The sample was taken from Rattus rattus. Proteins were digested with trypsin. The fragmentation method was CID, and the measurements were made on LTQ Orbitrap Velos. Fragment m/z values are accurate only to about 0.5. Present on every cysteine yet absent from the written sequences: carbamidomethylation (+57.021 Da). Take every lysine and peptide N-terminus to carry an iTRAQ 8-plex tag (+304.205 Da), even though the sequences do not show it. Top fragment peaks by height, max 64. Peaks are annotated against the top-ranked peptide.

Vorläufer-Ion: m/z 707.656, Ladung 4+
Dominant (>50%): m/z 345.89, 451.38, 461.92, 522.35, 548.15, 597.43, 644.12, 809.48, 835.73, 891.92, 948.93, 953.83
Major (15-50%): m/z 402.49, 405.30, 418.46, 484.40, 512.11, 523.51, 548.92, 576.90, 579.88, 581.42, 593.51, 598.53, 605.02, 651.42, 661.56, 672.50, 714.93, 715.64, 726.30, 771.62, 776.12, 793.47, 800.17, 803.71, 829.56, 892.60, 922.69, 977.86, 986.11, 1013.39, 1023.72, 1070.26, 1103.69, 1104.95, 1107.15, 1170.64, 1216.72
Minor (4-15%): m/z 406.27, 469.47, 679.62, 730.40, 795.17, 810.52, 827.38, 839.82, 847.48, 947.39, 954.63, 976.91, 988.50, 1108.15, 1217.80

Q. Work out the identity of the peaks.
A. 345.89 is y4^2+; 451.38 is y1; 953.83 is y15^2+; 835.73 is b12^2+; 809.48 is b4; 644.12 is y10^2+; 891.92 is b13^2+; 948.93 is b14^2+; 522.35 is y2; 771.62 is b10^2+; 800.17 is b11^2+; 922.69 is b5; 1013.39 is b15^2+; 1023.72 is b6; 418.46 is b1; 402.49 is y5^2+; 803.71 is y5; 593.51 is y3; 829.56 is y13^2+; 579.88 is y8^2+; 672.50 is y4-H2O; 1170.64 is b7; 581.42 is b2; 810.52 is b4 M+1

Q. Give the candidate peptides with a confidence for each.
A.
#1 LYNNITFEELGALLEIPAAK, 99%

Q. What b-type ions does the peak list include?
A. b1, b2, b4, b5, b6, b7, b10, b11, b12, b13, b14 and b15.

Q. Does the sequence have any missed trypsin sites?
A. Missed sites: 0.

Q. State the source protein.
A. COP9 signalosome complex subunit 4 (Cops4, Q68FS2, Rattus norvegicus), residues 315 to 334.